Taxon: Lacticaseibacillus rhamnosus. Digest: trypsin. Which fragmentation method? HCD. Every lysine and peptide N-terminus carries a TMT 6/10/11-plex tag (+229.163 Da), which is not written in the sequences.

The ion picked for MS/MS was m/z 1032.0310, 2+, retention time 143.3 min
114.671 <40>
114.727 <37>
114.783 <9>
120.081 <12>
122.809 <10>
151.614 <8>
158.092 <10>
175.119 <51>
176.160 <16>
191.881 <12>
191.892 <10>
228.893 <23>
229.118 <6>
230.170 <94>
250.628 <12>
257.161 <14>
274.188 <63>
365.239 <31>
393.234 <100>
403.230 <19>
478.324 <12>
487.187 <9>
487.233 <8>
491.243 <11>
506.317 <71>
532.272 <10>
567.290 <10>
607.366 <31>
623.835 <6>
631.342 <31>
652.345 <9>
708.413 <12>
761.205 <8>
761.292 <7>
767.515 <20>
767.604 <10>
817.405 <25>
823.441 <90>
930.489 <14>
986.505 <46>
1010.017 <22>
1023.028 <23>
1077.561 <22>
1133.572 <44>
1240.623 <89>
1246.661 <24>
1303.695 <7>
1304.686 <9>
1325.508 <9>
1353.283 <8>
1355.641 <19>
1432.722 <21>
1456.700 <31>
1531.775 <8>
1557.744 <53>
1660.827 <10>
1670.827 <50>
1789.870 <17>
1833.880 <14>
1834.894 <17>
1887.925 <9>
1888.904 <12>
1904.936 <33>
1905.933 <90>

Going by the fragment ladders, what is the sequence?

A precursor at m/z 1032.0310 with charge 2+ means a neutral mass of 2062.047 Da.

Stepping through the y ions from the C-terminus, beginning from water plus a proton (19.018):
y1 175.119: +156.101 = R
y2 274.188: +99.069 = V
y3 403.230: +129.042 = E
y4 532.272: +129.042 = E
y5 631.342: +99.070 = V
y 817.405: +186.063 = perhaps W, or A + D, or E + G (order unknown)
y 930.489: +113.084 = L/I
y 1077.561: +147.072 = F
y 1240.623: +163.062 = Y
y 1355.641: +115.018 = D
y 1456.700: +101.059 = T
y 1557.744: +101.044 = T
y 1670.827: +113.083 = L/I
Subtract the last y ion from the whole peptide (MH+): 392.23 = Y with the terminal +229.16

b series, read from the N-terminus, starting from a proton (1.007):
b1 393.234: +392.227 = Y with the terminal +229.16
b2 506.317: +113.083 = L/I
b3 607.366: +101.049 = T
b4 708.413: +101.047 = T
b5 823.441: +115.028 = D
b6 986.505: +163.064 = Y
b7 1133.572: +147.067 = F
b8 1246.661: +113.089 = L/I
b 1432.722: +186.061 = perhaps W, or A + D, or E + G (order unknown)
b 1660.827: +228.105 = perhaps D + L/I, or E + V, or M + P, or N + N (order unknown)
b 1789.870: +129.043 = E
Step from the last b ion to MH+ less water: 255.17 = perhaps R + V (order unknown)

Sequence with mass gaps: YLTTDYFL[186.061]VEEVR. L stands for leucine or isoleucine, which have the same mass.

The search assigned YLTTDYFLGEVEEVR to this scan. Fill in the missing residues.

The gap of 186.061 is GE, calculated 186.064.
Total: 2062.046 Da calculated, 2062.047 Da from the precursor.

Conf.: confident
Peak annotations:
y_1	175.12
y_2	274.19
y_3	403.23
y_4	532.27
y_5	631.34
y_7	817.41
y_8	930.49
y_9	1077.56
y_10	1240.62
y_11	1355.64
y_12	1456.70
y_13	1557.74
y_14	1670.83
b_1	393.23
b_2	506.32
b_3	607.37
b_4	708.41
b_5	823.44
b_6	986.51
b_7	1133.57
b_8	1246.66
b_10	1432.72
b_12	1660.83
b_13	1789.87
y_1-17	158.09
y_2-17	257.16
a_1	365.24
a_2	478.32
precursor-18(2+)	1023.03
internal EV	229.12
imm. F	120.08
tag ion	230.17